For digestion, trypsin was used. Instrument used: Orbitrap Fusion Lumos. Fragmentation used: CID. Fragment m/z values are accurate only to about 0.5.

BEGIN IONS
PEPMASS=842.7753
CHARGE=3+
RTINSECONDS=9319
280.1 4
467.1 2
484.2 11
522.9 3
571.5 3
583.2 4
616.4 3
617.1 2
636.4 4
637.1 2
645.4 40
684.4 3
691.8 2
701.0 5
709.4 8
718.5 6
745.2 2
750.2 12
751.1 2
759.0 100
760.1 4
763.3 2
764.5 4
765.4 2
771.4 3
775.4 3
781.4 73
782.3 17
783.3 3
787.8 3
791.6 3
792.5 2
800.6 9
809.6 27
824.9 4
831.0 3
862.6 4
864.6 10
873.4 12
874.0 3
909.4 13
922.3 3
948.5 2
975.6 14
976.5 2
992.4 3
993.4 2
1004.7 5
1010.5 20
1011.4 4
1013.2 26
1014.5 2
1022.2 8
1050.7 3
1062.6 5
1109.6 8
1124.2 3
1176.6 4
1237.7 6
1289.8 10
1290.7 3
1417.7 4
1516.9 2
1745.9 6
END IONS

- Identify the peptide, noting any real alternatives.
  [TMT6plex]-LLDFGSLSNLQVTQPTVGM[Oxidation]NF
How sure: very high

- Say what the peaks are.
  280.1 (y2) | 484.2 (y4) | 583.2 (y5) | 684.4 (y6) | 781.4 (y7) | 909.4 (y8) | 1010.5 (y9) | 1109.6 (y10) | 1237.7 (y11) | 571.5 (b3) | 718.5 (b4) | 775.4 (b5) | 862.6 (b6) | 975.6 (b7) | 1062.6 (b8) | 1176.6 (b9) | 1289.8 (b10) | 645.4 (b10^2) | 1417.7 (b11) | 709.4 (b11^2) | 1516.9 (b12) | 759.0 (b12^2) | 809.6 (b13^2) | 1745.9 (b14) | 873.4 (b14^2) | 1022.2 (b17^2) | 1050.7 (b18^2) | 1124.2 (b19^2) | 763.3 (y7-H2O) | 992.4 (y9-H2O) | 636.4 (b10-H2O^2) | 750.2 (b12-H2O^2) | 800.6 (b13-H2O^2) | 864.6 (b14-H2O^2) | 1013.2 (b17-H2O^2) | 782.3 (y7+i) | 976.5 (b7+i) | 1011.4 (y9+i) | 1290.7 (b10+i)

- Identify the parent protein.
  Small ribosomal subunit protein eS17 (RPS17, P08708), residues 108 to 128.